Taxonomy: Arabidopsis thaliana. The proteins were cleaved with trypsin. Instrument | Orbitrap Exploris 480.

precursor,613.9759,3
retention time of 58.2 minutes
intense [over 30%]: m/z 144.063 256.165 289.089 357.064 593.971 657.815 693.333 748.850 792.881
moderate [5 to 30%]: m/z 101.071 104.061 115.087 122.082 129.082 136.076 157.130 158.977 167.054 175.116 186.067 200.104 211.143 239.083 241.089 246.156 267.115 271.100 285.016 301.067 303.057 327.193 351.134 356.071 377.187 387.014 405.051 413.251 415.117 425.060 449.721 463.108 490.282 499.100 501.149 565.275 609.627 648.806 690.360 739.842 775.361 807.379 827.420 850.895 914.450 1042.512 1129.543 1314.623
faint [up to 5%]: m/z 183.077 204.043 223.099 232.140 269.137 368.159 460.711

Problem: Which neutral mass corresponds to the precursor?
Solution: 1838.906 Da; that is (m/z − 1.00728) times 3.

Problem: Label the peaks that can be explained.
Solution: 101.07 = Q immonium, 115.09 = a(2), 246.16 = y(2), 256.17 = b(3), 490.28 = y(4), 565.28 = y(10)(2+), 648.81 = y(12)-H2O(2+), 657.82 = y(12)(2+), 690.36 = y(6), 693.33 = y(13)(2+), 748.85 = y(14)-NH3(2+), 792.88 = y(15)(2+), 827.42 = y(7), 914.45 = y(8), 1042.51 = y(9), 1129.54 = y(10), 1314.62 = y(12)

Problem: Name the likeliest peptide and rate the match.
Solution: {"AALAQAGQSQSHAEIMAR": "almost certain"}

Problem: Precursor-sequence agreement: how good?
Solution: +0.1 ppm, based on a calculated m/z of 613.9759.

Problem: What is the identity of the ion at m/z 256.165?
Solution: m/z 256.165 represents b(3), namely the first 3 residues (AAL), charge 1+.

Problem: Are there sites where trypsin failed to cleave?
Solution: No missed sites.